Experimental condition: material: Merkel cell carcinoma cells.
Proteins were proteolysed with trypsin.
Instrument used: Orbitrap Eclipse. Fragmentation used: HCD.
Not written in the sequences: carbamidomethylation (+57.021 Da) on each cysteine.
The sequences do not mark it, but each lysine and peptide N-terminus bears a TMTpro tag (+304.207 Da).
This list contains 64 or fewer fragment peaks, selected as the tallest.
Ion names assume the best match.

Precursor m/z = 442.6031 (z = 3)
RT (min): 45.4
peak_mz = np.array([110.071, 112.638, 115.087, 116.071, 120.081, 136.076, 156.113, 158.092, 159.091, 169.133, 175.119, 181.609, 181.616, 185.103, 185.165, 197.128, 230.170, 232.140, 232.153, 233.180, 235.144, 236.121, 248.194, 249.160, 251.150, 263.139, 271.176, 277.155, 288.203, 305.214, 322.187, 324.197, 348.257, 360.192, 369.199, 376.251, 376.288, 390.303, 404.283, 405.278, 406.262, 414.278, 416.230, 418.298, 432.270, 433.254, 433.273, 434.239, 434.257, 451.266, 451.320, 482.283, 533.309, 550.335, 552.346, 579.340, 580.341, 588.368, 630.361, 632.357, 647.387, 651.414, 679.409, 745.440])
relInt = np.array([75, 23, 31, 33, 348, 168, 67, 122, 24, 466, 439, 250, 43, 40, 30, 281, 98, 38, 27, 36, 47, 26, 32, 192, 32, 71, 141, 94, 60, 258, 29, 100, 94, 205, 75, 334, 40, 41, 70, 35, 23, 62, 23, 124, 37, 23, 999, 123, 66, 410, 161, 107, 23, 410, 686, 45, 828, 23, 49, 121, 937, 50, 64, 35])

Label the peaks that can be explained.
y1 175.119 | y2 288.203 | y3 451.266 | y4 550.335 | y5 647.387 | y5^2 324.197 | b1 376.251 | b2 433.273 | b3 580.341 | b4 679.409 | y1-NH3 158.092 | y2-NH3 271.176 | y3-H2O 433.254 | y3-NH3 434.239 | y4-NH3 533.309 | y5-NH3 630.361 | a1 348.257 | a2 405.278 | a3 552.346 | a4 651.414 | internal-VP-CO 169.133 | internal-VP 197.128 | internal-VY-CO 235.144 | internal-YL-CO 249.160 | internal-VY 263.139 | internal-YL 277.155 | internal-PVY 360.192 | imm(F) 120.081 | imm(Y) 136.076 | intact tag 305.214

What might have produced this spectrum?
AGFVPVYLR (prob. 0.99)

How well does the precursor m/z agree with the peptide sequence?
The m/z should be 442.6015 in theory, so the error is +3.5 ppm.

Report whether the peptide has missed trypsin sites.
There are none.

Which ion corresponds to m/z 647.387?
That peak, m/z 647.387, is y5: the last 5 residues (PVYLR), charge 1+.